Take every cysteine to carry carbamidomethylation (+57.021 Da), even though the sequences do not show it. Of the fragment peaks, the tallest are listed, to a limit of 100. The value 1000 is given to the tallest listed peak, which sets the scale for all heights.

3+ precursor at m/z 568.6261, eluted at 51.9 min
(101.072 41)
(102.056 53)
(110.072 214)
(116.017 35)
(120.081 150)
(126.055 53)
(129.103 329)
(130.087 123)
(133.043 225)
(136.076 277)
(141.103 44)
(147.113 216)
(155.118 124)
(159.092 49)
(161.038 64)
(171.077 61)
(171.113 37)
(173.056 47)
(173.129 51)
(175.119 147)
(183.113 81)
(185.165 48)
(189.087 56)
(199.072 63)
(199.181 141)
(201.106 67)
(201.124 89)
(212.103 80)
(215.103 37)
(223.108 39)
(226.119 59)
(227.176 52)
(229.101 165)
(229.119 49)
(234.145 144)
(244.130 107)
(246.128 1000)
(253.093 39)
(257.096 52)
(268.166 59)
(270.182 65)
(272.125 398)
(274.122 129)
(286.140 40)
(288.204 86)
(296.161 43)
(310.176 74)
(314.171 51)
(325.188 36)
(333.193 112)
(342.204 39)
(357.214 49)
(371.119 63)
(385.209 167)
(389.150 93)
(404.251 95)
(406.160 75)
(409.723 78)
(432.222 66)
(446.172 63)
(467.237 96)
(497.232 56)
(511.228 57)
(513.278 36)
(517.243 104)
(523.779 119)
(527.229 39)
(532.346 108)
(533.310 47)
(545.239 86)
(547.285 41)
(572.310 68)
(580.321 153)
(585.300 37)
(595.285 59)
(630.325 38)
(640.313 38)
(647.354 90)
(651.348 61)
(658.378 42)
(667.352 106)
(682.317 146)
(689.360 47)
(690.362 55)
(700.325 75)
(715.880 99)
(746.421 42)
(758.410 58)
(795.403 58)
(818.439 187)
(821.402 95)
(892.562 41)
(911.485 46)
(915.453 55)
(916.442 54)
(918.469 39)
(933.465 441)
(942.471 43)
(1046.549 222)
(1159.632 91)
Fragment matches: 147.113 (y1 +K); 234.145 (y2 +S); 404.251 (y4 +GI); 532.346 (y5 +K); 818.439 (y8 +GND); 409.723 (y8++); 933.465 (y9 +D); 467.237 (y9++); 1046.549 (y10 +I); 523.779 (y10++); 1159.632 (y11 +L); 580.321 (y11++); 715.880 (y14++ +DGV); 274.122 (b2 +CL); 389.150 (b3 +D); 446.172 (b4 +G); 545.239 (b5 +V); 129.103 (y1-H2O); 130.087 (y1-NH3); 915.453 (y9-H2O); 916.442 (y9-NH3); 527.229 (b5-H2O); 640.313 (b6-H2O); 133.043 (a1); 246.128 (a2); 517.243 (a5); 270.182 (int GVL); 272.125 (int DGV); 286.140 (int LDG); 342.204 (int LID); 385.209 (int LDGV)
Candidate: CLDGVLIDGNDKGISK
Assignment confidence: firm, 99%
Competing matches: n/a
PTMs: only the fixed ones
Calculated monoisotopic mass: 1702.8560 Da
Precursor error: +0.3 ppm
Matched intensity: 51%
Taxon: Homo sapiens

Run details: The material is from Homo sapiens. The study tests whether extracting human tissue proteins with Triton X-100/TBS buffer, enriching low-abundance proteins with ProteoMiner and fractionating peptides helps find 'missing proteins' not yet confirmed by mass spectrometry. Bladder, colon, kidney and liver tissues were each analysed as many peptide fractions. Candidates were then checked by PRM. The sample: material: bladder tissue; method: LC-MS/MS, Q Exactive HF. Digestion enzyme: trypsin. Peptide fragmentation: HCD.